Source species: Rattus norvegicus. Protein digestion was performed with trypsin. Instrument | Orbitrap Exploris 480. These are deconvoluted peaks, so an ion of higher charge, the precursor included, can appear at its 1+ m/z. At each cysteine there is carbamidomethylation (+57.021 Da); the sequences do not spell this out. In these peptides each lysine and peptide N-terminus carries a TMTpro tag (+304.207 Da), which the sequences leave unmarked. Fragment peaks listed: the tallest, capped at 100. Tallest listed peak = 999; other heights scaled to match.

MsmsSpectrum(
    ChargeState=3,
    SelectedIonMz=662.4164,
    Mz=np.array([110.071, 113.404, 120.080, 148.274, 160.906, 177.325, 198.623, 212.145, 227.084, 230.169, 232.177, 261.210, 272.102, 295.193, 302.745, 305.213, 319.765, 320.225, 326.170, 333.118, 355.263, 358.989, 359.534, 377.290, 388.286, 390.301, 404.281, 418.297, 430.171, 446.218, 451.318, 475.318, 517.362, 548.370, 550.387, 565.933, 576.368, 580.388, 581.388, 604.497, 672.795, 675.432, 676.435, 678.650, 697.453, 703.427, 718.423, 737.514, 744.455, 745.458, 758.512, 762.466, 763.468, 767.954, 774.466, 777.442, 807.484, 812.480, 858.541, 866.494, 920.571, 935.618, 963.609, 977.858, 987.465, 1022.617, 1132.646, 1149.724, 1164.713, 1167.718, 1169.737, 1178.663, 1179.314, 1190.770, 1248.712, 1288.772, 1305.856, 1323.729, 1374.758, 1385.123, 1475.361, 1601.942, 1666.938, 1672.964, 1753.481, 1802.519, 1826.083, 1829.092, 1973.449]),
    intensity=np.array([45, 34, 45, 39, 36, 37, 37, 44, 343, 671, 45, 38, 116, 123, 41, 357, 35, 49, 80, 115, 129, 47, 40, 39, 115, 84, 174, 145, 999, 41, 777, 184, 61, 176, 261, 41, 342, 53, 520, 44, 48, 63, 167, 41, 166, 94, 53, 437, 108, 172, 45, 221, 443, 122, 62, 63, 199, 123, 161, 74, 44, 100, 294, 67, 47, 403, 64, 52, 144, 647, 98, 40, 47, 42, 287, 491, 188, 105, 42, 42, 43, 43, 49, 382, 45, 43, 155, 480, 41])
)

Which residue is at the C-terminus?
Lysine, i.e. K.

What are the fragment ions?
{"120.080": "F immonium", "305.213": "intact tag", "326.170": "internal PLD", "451.318": "y(1)", "550.387": "y(2)", "697.453": "y(3)", "718.423": "b(7)²⁺", "737.514": "b(1)", "767.954": "b(8)²⁺", "812.480": "y(4)", "935.618": "a(3)", "963.609": "b(3)", "1022.617": "y(6)", "1248.712": "y(8)", "1288.772": "b(6)"}

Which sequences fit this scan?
{"KPEPLDFVK": 0.98}

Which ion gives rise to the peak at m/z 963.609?
The signal at m/z 963.609 corresponds to b(3), namely the first 3 residues (KPE), charge 1+.

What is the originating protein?
Zinc finger protein Pegasus (Ikzf5, A6HWW7), residues 5 to 13 (other genes whose proteins hold it: 1).

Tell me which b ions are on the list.
b1, b3, b6, b7 and b8.